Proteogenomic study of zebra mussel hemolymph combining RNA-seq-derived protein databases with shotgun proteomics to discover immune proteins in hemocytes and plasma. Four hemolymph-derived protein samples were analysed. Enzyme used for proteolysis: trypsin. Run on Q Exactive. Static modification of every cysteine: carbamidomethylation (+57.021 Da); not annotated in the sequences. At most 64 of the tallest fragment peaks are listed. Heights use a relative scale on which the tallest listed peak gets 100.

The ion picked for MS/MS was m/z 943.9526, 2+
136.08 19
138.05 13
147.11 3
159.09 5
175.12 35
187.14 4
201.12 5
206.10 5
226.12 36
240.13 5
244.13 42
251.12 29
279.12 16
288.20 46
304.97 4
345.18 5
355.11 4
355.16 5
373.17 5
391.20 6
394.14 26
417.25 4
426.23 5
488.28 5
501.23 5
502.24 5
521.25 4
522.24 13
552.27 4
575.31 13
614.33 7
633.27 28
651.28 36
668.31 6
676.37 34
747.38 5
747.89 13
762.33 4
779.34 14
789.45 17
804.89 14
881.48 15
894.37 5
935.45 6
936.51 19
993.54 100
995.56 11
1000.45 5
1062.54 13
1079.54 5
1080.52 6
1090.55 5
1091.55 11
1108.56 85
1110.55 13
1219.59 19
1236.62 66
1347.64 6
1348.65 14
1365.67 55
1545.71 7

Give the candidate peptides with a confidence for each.
MFDKEQN[Deamidated]GFITSAELR
Confidence in the match: 99%

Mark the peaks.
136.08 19 unknown
138.05 13 unknown
147.11 3 unknown
159.09 5 unknown
175.12 35 y1
187.14 4 unknown
201.12 5 unknown
206.10 5 unknown
226.12 36 unknown
240.13 5 unknown
244.13 42 internal DK
251.12 29 a2
279.12 16 b2
288.20 46 y2
304.97 4 unknown
345.18 5 unknown
355.11 4 unknown
355.16 5 internal DKE-18
373.17 5 internal DKE
391.20 6 internal FDK
394.14 26 b3
417.25 4 y3
426.23 5 unknown
488.28 5 y4
501.23 5 internal DKEQ
502.24 5 unknown
521.25 4 unknown
522.24 13 b4
552.27 4 unknown
575.31 13 y5
614.33 7 unknown
633.27 28 b5-18
651.28 36 b5
668.31 6 unknown
676.37 34 y6
747.38 5 y13^2+
747.89 13 unknown
762.33 4 unknown
779.34 14 b6
789.45 17 y7
804.89 14 y14^2+
881.48 15 unknown
894.37 5 b7
935.45 6 unknown
936.51 19 y8
993.54 100 y9
995.56 11 unknown
1000.45 5 unknown
1062.54 13 unknown
1079.54 5 unknown
1080.52 6 unknown
1090.55 5 y10-18
1091.55 11 unknown
1108.56 85 y10
1110.55 13 unknown
1219.59 19 y11-17
1236.62 66 y11
1347.64 6 unknown
1348.65 14 y12-17
1365.67 55 y12
1545.71 7 unknown

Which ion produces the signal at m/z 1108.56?
m/z 1108.56 is identified as y10, representing the last 10 residues (NGFITSAELR), charge 1+.

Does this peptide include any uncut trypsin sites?
1: after K4.

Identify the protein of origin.
EF-hand domain-containing protein (DPMN_078217, A0A9D4BQB1), residues 91 to 106.

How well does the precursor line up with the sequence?
We calculate m/z 943.9513, so the error is +1.4 ppm.